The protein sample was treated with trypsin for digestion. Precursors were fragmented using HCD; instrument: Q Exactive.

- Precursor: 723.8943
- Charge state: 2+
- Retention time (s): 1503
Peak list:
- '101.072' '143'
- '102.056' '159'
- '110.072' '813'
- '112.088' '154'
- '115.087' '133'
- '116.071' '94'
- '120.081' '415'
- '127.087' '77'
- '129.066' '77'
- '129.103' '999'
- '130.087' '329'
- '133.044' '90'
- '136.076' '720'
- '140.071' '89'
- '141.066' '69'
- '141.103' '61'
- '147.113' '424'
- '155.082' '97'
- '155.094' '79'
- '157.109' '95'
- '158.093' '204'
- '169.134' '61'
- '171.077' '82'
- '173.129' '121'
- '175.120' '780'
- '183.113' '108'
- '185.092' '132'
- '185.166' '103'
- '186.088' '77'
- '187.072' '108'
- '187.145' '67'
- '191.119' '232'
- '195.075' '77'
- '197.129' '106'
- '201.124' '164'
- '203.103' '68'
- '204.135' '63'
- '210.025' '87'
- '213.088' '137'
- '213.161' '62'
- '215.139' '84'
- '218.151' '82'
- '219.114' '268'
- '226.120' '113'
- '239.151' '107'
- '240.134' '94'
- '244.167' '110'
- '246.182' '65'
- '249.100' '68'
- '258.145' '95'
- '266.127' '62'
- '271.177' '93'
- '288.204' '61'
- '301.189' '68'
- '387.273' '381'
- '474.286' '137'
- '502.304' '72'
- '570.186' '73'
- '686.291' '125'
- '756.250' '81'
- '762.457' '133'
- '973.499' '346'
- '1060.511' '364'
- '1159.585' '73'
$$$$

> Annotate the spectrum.
175.120 y1, 288.204 y2, 387.273 y3, 502.304 y4, 973.499 y9, 219.114 b2, 474.286 b4, 1060.511 b10, 1159.585 b11, 157.109 y1-H2O, 158.093 y1-NH3, 271.177 y2-NH3, 191.119 a2, 102.056 imm. E, 112.088 imm. R-NH3, 120.081 imm. F

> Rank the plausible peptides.
AFVRPSGTEDVIR (99%)

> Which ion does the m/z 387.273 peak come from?
The annotation at m/z 387.273 is y3, which stands for the last 3 residues (VIR), charge 1+.

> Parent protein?
Phosphoacetylglucosamine mutase (PGM3, A0A286XR47, Cavia porcellus), residues 493 to 505.

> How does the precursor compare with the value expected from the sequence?
Expected m/z 723.8886; deviation +7.9 ppm.

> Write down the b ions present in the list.
b2, b4, b10 and b11.